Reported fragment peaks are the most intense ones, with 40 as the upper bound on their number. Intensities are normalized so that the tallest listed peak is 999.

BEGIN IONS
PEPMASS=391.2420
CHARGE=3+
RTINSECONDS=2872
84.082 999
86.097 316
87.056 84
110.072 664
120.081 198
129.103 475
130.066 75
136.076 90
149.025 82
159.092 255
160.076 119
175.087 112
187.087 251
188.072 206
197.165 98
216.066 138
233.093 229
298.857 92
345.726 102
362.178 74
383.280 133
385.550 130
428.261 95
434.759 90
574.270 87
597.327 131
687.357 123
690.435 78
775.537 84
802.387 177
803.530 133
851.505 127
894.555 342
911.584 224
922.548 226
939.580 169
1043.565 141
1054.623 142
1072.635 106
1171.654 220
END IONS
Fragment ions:
- 383.28: b3 +RLL
- 690.44: b6 +HGL
- 345.73: b6++
- 803.53: b7 +I
- 1054.62: b9 +HN
- 775.54: a7
- 86.10: imm(L/I)
- 87.06: imm(N)
- 110.07: imm(H)
Likeliest peptide: RLLHGLIHNV
How sure: 0.90
Precursor mass error: +4.8 ppm; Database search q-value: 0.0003; Organism: Homo sapiens; Order not fixed by the main ion series: R1-L3, H4-L6, H8-N9

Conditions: This one is from Homo sapiens. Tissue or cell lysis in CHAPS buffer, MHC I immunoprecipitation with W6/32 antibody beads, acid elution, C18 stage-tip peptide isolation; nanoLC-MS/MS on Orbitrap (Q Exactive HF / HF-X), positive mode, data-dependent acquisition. The sample: extract: MHC class I immunoprecipitated peptides. Note that the peptides were measured with no protease digestion.